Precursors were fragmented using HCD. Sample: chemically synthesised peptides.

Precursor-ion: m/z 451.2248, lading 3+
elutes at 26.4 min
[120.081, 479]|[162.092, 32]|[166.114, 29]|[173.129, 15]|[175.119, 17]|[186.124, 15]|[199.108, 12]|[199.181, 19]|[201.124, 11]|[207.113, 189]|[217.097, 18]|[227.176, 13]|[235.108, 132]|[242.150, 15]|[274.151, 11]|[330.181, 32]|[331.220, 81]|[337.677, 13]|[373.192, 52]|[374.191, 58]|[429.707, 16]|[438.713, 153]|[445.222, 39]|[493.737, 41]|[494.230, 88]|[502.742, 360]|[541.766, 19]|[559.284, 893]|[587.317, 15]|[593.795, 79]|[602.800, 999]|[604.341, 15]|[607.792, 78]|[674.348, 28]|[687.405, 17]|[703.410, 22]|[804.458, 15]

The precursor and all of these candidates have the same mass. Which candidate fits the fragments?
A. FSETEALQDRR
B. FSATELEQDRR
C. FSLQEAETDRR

(C)

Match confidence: 0.99
Peak annotations: 120.081 (imm(F)); 166.114 (y2²⁺); 173.129 (SL-CO internal); 175.119 (y1); 201.124 (SL internal); 207.113 (a2); 217.097 (b2-H2O); 235.108 (b2); 242.150 (LQ internal); 274.151 (y4²⁺); 330.181 (b3-H2O); 331.220 (y2); 373.192 (y9³⁺); 374.191 (y6²⁺); 429.707 (y7-H2O²⁺); 438.713 (y7²⁺); 445.222 (precursor-H2O³⁺); 493.737 (y8-H2O²⁺); 494.230 (y8-NH3²⁺); 502.742 (y8²⁺); 559.284 (y9²⁺); 593.795 (y10-H2O²⁺); 602.800 (y10²⁺)